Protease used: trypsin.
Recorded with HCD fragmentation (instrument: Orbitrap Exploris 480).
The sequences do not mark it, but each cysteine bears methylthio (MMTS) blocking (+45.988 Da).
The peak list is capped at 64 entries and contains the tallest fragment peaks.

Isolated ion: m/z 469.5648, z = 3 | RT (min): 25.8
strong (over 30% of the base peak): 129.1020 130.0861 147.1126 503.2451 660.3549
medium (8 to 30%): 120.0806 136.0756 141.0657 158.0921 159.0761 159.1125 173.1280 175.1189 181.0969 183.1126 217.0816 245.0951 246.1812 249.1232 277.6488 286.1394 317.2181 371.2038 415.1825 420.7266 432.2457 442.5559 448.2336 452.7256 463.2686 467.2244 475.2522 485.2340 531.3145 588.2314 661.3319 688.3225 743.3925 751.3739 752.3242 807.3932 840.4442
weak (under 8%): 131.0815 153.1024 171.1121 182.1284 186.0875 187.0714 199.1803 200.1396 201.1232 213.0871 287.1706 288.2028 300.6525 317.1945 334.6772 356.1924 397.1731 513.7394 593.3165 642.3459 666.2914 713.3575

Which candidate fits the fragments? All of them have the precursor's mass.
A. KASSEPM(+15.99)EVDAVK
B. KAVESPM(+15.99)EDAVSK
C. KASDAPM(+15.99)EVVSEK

Option A.

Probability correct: 0.99
Explained peaks: 129.1020 y1-H2O | 503.2451 b5 | 147.1126 y1 | 130.0861 y1-NH3 | 660.3549 y6 | 452.7256 y8++ | 432.2457 y4 | 317.2181 y3 | 485.2340 b5-H2O | 420.7266 y8-CH4SO++ | 246.1812 y2 | 531.3145 y5 | 159.1125 y3++ | 415.1825 internal EVDA | 807.3932 y7 | 183.1126 b2-NH3 | 286.1394 internal VDA | 743.3925 y7-CH4SO | 245.0951 internal PM(+15.99) | 840.4442 y8-CH4SO | 475.2522 a5 | 141.0657 internal AS-H2O | 588.2314 internal PM(+15.99)EVD | 448.2336 parent-CH4SO+++ | 159.0761 internal AS | 217.0816 internal SE | 200.1396 b2 | 356.1924 b4-H2O | 287.1706 b3 | 300.6525 b6++ | 642.3459 y6-H2O | 187.0714 internal DA | 182.1284 b2-H2O | 131.0815 internal AS-CO | 171.1121 internal AV